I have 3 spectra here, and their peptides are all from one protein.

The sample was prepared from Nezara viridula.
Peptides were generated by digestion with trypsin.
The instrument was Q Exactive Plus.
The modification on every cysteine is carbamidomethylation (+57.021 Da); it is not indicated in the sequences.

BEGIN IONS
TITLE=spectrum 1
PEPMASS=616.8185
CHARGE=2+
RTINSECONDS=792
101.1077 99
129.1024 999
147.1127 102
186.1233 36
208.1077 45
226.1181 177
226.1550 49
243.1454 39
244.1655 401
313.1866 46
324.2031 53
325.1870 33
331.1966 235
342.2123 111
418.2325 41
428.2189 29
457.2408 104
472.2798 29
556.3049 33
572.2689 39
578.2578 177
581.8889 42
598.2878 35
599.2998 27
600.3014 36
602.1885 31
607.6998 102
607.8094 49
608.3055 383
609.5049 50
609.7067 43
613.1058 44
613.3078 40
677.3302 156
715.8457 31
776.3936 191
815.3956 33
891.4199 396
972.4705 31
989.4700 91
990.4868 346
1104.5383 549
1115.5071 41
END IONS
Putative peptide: KNVDVVCSSPK [0.99]
Fragment assignments:
147.1127: y1
244.1655: y2
331.1966: y3
418.2325: y4
578.2578: y5
677.3302: y6
776.3936: y7
891.4199: y8
990.4868: y9
1104.5383: y10
243.1454: b2
342.2123: b3
457.2408: b4
556.3049: b5
815.3956: b7
989.4700: b9
129.1024: y1-H2O
226.1550: y2-H2O
313.1866: y3-H2O
972.4705: y9-H2O
226.1181: b2-NH3
324.2031: b3-H2O
325.1870: b3-NH3
101.1077: a1
607.8094: p-H2O++
608.3055: p-NH3++

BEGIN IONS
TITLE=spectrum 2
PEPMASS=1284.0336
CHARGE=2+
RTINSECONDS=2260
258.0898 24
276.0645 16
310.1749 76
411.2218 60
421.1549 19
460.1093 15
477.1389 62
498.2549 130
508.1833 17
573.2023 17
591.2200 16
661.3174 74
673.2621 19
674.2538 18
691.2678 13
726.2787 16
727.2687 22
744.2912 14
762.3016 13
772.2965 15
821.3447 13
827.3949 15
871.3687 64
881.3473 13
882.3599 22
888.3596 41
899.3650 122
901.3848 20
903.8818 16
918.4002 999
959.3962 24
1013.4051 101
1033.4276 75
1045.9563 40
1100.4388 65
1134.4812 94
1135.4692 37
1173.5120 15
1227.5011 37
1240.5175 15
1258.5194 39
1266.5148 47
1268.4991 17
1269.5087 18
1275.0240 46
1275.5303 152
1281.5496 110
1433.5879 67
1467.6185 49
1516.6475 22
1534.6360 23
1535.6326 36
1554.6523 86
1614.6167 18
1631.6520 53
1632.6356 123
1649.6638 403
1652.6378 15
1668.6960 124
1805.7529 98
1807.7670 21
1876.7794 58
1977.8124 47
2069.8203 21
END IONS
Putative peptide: NSCDLTAHNSWFTDPCYSTYK [0.99]
Fragment assignments:
310.1749: y2
411.2218: y3
498.2549: y4
661.3174: y5
821.3447: y6
918.4002: y7
1033.4276: y8
1134.4812: y9
1281.5496: y10
1467.6185: y11
1554.6523: y12
1668.6960: y13
1805.7529: y14
1876.7794: y15
1045.9563: y17++
477.1389: b4
691.2678: b6
762.3016: b7
899.3650: b8
1013.4051: b9
1100.4388: b10
1433.5879: b12
1534.6360: b13
1649.6638: b14
2069.8203: b17
460.1093: b4-NH3
573.2023: b5-NH3
673.2621: b6-H2O
744.2912: b7-H2O
881.3473: b8-H2O
1268.4991: b11-H2O
1631.6520: b14-H2O
1632.6356: b14-NH3
871.3687: a8
1275.0240: p-H2O++
258.0898: int(PC)
276.0645: int(CD)
421.1549: int(PCY)
508.1833: int(PCYS)
772.2965: int(PCYSTY)
1269.5087: b11-H2O M+1
1535.6326: b13 M+1

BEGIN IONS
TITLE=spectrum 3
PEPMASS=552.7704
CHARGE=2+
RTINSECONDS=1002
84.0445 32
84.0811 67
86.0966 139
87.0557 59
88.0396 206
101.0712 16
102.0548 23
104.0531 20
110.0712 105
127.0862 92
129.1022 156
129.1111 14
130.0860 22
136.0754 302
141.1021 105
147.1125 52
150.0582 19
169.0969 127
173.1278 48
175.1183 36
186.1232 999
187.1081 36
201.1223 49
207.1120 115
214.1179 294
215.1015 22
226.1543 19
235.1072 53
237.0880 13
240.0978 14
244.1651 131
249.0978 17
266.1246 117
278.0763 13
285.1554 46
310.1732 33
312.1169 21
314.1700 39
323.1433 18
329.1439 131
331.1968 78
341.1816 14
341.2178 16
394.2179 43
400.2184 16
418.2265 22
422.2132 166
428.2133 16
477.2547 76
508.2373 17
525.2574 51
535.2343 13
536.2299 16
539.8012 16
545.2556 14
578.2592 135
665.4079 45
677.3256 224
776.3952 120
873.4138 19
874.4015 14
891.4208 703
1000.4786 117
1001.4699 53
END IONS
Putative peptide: NVDVVCSSPK [0.99]
Fragment assignments:
147.1125: y1
244.1651: y2
331.1968: y3
418.2265: y4
578.2592: y5
677.3256: y6
776.3952: y7
891.4208: y8
214.1179: b2
329.1439: b3
428.2133: b4
129.1022: y1-H2O
130.0860: y1-NH3
226.1543: y2-H2O
314.1700: y3-NH3
400.2184: y4-H2O
873.4138: y8-H2O
874.4015: y8-NH3
312.1169: b3-NH3
87.0557: a1
186.1232: a2
187.1081: int(VD-CO)
215.1015: int(VD)
84.0811: imm K-NH3
88.0396: imm D

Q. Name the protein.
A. SUEL-type lectin domain-containing protein (NEZAVI_LOCUS4999, A0A9P0EDJ1).

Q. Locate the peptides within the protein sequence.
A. KNVDVVCSSPK (77-87), NVDVVCSSPK (78-87), NSCDLTAHNSWFTDPCYSTYK (100-120).

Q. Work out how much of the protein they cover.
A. 32 of 130 amino acid residues (25%).